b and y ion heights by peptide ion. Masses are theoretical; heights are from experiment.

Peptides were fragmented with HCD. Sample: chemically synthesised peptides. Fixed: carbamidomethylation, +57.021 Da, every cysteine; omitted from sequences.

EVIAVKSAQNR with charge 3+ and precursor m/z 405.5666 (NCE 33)
175.12;40[y1]  229.12;13[b2]
289.16;2[y2]  352.20;31[y6++]
401.73;10[y7++]  417.22;6[y3]
437.25;29[y8++]  488.26;18[y4]
493.79;11[y9++]  575.29;100[y5]
703.38;43[y6]  802.45;12[y7]
873.49;12[y8]

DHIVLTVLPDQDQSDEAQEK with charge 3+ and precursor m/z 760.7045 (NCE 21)
147.11;1[y1]  253.09;1[b2]
276.16;2[y2]  366.18;2[b3]
389.73;4[b7++]  404.21;2[y3]
446.27;5[b8++]  465.25;3[b4]
467.71;2[y8++]  475.25;3[y4]
494.79;1[b9++]  525.22;1[y9++]
578.33;5[b5]  589.25;2[y10++]
604.29;2[y5]  616.34;1[b11++]
673.85;1[b12++]  679.38;6[b6]
695.29;100[y12++]  719.32;4[y6]
737.88;1[b13++]  751.83;14[y13++]
778.45;18[b7]  781.40;1[b14++]
801.37;1[y14++]  806.35;9[y7]
851.89;1[y15++]  891.53;38[b8]
903.43;1[b16++]  934.41;3[y8]
938.95;1[b17++]  1002.98;1[b18++]
1049.44;5[y9]  1067.50;1[b19++]
1103.61;1[b10]  1177.50;2[y10]
1231.67;1[b11]  1292.52;2[y11]
1346.70;1[b12]  1389.58;13[y12]

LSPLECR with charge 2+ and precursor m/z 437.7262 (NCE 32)
175.12;6[y1]  201.12;15[b2]
289.14;1[y4++]  298.18;1[b3]
335.15;12[y2]  337.67;100[y5++]
381.18;5[y6++]  464.19;31[y3]
577.28;35[y4]  674.33;48[y5]
761.36;7[y6]

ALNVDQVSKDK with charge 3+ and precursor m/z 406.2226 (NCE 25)
147.11;3[y1]  185.13;18[b2]
239.14;1[y4++]  262.14;4[y2]
288.67;1[y5++]  299.17;3[b3]
352.70;2[y6++]  390.23;2[y3]
398.24;1[b4]  410.21;9[y7++]
459.75;18[y8++]  477.27;12[y4]
478.26;2[b9++]  513.27;1[b5]
516.77;100[y9++]  573.31;15[y10++]
576.34;9[y5]  641.33;1[b6]
704.39;7[y6]  819.42;36[y7]
918.49;3[y8]  1032.53;1[y9]

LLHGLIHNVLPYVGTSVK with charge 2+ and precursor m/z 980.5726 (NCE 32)
147.11;18[y1]  246.18;10[y2]
333.21;19[y3]  364.23;38[b3]
421.26;53[b4]  434.26;12[y4]
491.28;55[y5]  499.30;11[b9++]
534.34;71[b5]  555.84;21[b10++]
590.35;21[y6]  604.37;16[b11++]
647.42;45[b6]  657.36;6[y12++]
685.90;14[b12++]  735.43;9[b13++]
753.41;7[y7]  763.95;7[b14++]
784.48;20[b7]  798.96;10[y15++]
814.47;4[b15++]  850.47;100[y8]
867.49;49[y16++]  898.53;30[b8]
924.03;8[y17++]  963.55;34[y9]
997.59;37[b9]  1062.62;16[y10]
1110.68;72[b10]  1176.66;31[y11]
1313.72;49[y12]  1370.79;11[b12]
1426.81;24[y13]  1469.86;11[b13]
1526.88;4[b14]  1539.89;4[y14]
1596.91;14[y15]

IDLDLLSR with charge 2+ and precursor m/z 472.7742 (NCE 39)
175.12;33[y1]  229.12;72[b2]
262.15;17[y2]  342.20;21[b3]
375.24;25[y3]  457.23;13[b4]
488.32;100[y4]  570.31;1[b5]
603.35;63[y5]  716.43;78[y6]
831.46;87[y7]

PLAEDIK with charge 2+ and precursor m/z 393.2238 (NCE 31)
147.11;76[y1]  211.14;61[b2]
260.20;98[y2]  282.18;27[b3]
375.22;12[y3]  411.22;8[b4]
504.27;12[y4]  526.25;48[b5]
575.30;100[y5]  639.33;2[b6]
688.39;92[y6]

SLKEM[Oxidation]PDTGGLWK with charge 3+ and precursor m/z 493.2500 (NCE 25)
147.11;18[y1]  201.12;30[b2]
280.66;1[y5++]  303.15;15[b5++]
329.22;1[b3]  331.19;5[y6++]
333.19;16[y2]  409.19;27[b7++]
437.23;32[y8++]  446.28;2[y3]
458.26;10[b4]  459.72;14[b8++]
503.30;14[y4]  560.32;60[y5]
605.30;51[b5]  639.31;100[y11++]
661.37;84[y6]  695.86;18[y12++]
776.39;14[y7]  817.38;9[b7]
873.45;21[y8]  1145.55;1[b11]
1149.52;2[y10]

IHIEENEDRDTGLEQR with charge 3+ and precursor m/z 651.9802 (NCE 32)
175.12;5[y1]  251.15;44[b2]
303.18;9[y2]  364.23;7[b3]
432.22;1[y3]  487.75;8[y8++]
493.28;1[b4]  545.27;8[y9++]
602.33;2[y5]  609.79;1[y10++]
666.81;5[y11++]  703.37;6[y6]
705.32;1[b12++]  731.33;9[y12++]
795.85;43[y13++]  818.40;1[y7]
852.40;100[y14++]  920.92;5[y15++]
974.50;1[y8]  980.43;1[b8]